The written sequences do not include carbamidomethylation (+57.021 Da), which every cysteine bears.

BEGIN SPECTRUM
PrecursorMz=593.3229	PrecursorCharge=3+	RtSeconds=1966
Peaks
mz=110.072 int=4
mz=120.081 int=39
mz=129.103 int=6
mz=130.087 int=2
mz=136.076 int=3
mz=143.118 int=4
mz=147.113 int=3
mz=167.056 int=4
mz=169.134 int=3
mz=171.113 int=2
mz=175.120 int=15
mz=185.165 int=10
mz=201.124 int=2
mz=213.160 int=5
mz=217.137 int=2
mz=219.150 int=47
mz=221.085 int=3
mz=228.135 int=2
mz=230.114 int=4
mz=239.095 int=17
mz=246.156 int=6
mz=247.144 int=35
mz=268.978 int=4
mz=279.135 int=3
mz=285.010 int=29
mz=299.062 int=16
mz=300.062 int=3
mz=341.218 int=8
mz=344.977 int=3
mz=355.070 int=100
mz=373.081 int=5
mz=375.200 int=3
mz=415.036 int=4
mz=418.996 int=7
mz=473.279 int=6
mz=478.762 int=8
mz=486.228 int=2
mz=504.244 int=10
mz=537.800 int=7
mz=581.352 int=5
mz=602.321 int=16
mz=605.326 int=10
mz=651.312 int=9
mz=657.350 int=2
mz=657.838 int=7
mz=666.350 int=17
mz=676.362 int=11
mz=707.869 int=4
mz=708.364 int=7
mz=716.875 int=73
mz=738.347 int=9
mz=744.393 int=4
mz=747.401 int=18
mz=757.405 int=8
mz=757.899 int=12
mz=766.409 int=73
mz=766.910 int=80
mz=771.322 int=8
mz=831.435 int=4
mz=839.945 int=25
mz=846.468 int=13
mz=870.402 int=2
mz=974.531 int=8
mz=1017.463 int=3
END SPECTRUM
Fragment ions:
m/z 175.120: y1+
m/z 473.279: y8++
m/z 537.800: y9++
m/z 602.321: y10++
m/z 666.350: y11++
m/z 716.875: y12++
m/z 766.409: y13++
m/z 839.945: y14++
m/z 247.144: b2+
m/z 657.350: y11-H2O++
m/z 657.838: y11-NH3++
m/z 707.869: y12-H2O++
m/z 708.364: y12-NH3++
m/z 757.405: y13-H2O++
m/z 757.899: y13-NH3++
m/z 831.435: y14-NH3++
m/z 219.150: a2+
m/z 185.165: internal VL-CO
m/z 201.124: internal VT
m/z 213.160: internal VL
m/z 230.114: internal TQ
m/z 110.072: imm(H)
m/z 120.081: imm(F)
m/z 766.910: y13++ isotope
Peptide call: VFVTQEEAHGVLHRR [99%]
Theoretical neutral mass: 1776.9383 Da | Share of listed intensity explained: 58% | Bond coverage: 8 of 14 | Stretches of unproven order: A8-R14

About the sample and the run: organism=Homo sapiens. The peptides result from digestion with trypsin. Fragmentation was done with HCD.